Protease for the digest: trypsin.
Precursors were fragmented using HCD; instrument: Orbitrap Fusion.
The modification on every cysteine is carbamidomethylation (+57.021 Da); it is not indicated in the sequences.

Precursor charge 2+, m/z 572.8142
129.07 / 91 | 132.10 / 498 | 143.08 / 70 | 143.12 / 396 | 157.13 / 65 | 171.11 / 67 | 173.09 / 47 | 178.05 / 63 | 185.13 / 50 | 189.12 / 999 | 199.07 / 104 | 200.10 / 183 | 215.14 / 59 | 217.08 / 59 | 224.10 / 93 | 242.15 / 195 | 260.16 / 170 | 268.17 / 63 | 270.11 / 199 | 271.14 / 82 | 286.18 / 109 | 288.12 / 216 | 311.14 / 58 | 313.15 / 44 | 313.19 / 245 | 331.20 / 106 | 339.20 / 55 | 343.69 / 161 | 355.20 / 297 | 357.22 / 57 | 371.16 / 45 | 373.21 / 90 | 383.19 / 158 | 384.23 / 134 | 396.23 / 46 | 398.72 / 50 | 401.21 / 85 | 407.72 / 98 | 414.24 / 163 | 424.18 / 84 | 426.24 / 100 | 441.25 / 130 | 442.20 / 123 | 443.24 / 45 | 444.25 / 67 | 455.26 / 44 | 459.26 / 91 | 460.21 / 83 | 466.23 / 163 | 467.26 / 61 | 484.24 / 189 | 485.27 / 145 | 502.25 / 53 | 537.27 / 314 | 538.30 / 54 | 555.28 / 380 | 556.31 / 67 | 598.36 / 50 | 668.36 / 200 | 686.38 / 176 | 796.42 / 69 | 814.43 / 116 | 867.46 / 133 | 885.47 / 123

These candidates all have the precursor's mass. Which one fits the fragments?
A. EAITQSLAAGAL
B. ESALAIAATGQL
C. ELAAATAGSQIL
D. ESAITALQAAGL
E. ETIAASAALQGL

Result: D, ESAITALQAAGL.

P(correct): 99%
Ion assignments: int AG = 129.07, y(1) = 132.10, int AA = 143.08, int AI-28 = 157.13, y(2)-18 = 171.11, int TA = 173.09, int AI = 185.13, y(2) = 189.12, b(2)-18 = 199.07, int QA = 200.10, int IT = 215.14, b(2) = 217.08, y(3)-18 = 242.15, y(3) = 260.16, int AIT-18 = 268.17, b(3)-18 = 270.11, int QAA = 271.14, int AIT = 286.18, b(3) = 288.12, y(4)-18 = 313.19, y(4) = 331.20, int AITA = 357.22, a(4) = 373.21, b(4)-18 = 383.19, int ALQA = 384.23, b(4) = 401.21, int TALQ = 414.24, y(5) = 459.26, b(5)-18 = 484.24, b(5) = 502.25, b(6)-18 = 555.28, b(7)-18 = 668.36, b(7) = 686.38, b(8)-18 = 796.42, b(8) = 814.43, b(9)-18 = 867.46, b(9) = 885.47